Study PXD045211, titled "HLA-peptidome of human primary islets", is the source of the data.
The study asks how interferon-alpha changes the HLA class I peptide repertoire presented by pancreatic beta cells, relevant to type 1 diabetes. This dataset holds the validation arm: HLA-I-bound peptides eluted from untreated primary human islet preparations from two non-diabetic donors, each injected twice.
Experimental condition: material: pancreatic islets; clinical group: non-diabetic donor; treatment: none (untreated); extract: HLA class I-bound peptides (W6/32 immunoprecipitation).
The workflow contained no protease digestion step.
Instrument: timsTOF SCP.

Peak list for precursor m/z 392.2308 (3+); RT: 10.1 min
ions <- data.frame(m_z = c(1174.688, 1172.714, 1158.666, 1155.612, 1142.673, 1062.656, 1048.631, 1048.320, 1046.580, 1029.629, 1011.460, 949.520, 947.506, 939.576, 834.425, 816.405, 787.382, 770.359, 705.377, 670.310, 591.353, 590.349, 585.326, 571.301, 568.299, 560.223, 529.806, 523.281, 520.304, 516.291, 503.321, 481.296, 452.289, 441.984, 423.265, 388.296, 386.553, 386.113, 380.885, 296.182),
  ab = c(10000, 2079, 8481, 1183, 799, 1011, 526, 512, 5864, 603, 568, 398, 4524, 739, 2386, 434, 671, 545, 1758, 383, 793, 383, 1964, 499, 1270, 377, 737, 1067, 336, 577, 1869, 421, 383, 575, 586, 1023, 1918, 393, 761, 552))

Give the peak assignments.
386.553 (p-NH3(3+)); 388.296 (y3); 452.289 (b4-H2O); 503.321 (y4); 568.299 (b5-NH3); 585.326 (b5); 590.349 (y5); 705.377 (y6); 770.359 (b7-NH3); 787.382 (b7); 816.405 (y7-H2O); 834.425 (y7); 947.506 (y8); 1046.580 (y9)

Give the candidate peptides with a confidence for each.
- KVLEDSDLKK: 0.99